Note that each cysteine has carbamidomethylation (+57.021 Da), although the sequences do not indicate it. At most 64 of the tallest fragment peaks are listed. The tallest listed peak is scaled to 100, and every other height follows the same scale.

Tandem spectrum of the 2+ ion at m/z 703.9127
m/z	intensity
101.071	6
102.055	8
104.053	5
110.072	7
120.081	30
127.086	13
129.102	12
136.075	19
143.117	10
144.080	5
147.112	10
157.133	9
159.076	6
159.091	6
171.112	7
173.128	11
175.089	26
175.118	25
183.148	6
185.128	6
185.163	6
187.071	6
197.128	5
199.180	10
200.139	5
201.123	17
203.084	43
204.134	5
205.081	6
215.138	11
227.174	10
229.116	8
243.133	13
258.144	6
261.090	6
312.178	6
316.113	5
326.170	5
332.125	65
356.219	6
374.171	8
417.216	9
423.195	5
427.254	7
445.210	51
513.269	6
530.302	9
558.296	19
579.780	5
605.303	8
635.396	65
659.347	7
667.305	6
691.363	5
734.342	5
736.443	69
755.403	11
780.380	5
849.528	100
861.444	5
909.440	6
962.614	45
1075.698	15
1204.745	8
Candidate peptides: {"AMELILTPIIHR": 0.99}
Elemental formula: C64H111N17O16S | Calculated mass: 1405.8115 Da | Precursor error: -0.5 ppm | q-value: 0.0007 | Precursor neutral mass: 1405.811 Da | Specificity: one end was not made by the enzyme
Ions assigned: [(849.528, "y7"), (736.443, "y6"), (635.396, "y5"), (332.125, "b3"), (445.210, "b4"), (962.614, "y8"), (203.084, "b2"), (175.089, "a2"), (175.118, "y1"), (558.296, "b5"), (1075.698, "y9"), (243.133, "int EL"), (215.138, "int LT"), (199.180, "int LI-CO"), (227.174, "int LI"), (417.216, "a4"), (530.302, "a5"), (374.171, "int MEL"), (102.055, "E immonium"), (1204.745, "y10"), (110.072, "H immonium"), (261.090, "int ME"), (356.219, "int ELI"), (312.178, "y2"), (104.053, "M immonium"), (197.128, "int LT-H2O")]

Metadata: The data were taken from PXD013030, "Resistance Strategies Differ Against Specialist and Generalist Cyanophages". Sample details: organism: Synechococcus; treatment: cyanophage infection. Cleavage enzyme: trypsin. Precursors were fragmented using HCD; instrument: Q Exactive.